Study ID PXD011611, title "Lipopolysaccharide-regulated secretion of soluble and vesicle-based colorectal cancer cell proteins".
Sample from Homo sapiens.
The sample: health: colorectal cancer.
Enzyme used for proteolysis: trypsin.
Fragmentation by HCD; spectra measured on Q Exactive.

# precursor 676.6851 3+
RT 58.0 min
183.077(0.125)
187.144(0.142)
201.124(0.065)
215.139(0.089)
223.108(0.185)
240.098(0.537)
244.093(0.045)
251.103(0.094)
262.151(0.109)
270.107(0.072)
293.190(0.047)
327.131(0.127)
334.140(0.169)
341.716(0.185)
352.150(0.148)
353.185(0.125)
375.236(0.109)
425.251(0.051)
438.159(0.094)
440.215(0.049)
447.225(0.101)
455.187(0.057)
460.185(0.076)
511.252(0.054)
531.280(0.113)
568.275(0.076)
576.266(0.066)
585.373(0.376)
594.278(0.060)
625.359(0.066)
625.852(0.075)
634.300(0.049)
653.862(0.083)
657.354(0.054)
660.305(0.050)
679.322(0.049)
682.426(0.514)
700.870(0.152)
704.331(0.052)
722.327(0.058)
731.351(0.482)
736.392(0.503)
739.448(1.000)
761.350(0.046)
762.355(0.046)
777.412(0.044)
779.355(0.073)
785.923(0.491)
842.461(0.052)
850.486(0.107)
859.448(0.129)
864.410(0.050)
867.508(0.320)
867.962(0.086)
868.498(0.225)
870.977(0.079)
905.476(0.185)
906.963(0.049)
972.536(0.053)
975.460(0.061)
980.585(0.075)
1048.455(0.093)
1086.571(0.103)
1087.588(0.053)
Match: SYTLEQGPGDLQGPPIISR
Match probability: 99%
Modifications: none
Formula: C89H142N24O30
Calculated mass: 2027.0324 Da
Share of listed intensity explained: 51%
Backbone bonds with an ion: 12 of 18
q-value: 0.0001
Species: Homo sapiens
Order not shown by the fragments: S1-Y2, L4-E5, P8-D10, P15-I16, S18-R19
Peaks accounted for:
262.151: y2
375.236: y3
585.373: y5
293.190: y5^2
682.426: y6
341.716: y6^2
739.448: y7
867.508: y8
980.585: y9
653.862: y13^2
251.103: b2
352.150: b3
594.278: b5
779.355: b7
1048.455: b10
850.486: y8-17
425.251: y8-18^2
334.140: b3-18
447.225: b4-18
576.266: b5-18
704.331: b6-18
761.350: b7-18
223.108: a2
187.144: internal TL-28
201.124: internal IS
215.139: internal TL
270.107: internal PGD
327.131: internal GPGD
511.252: internal PGDLQ
568.275: internal PGDLQG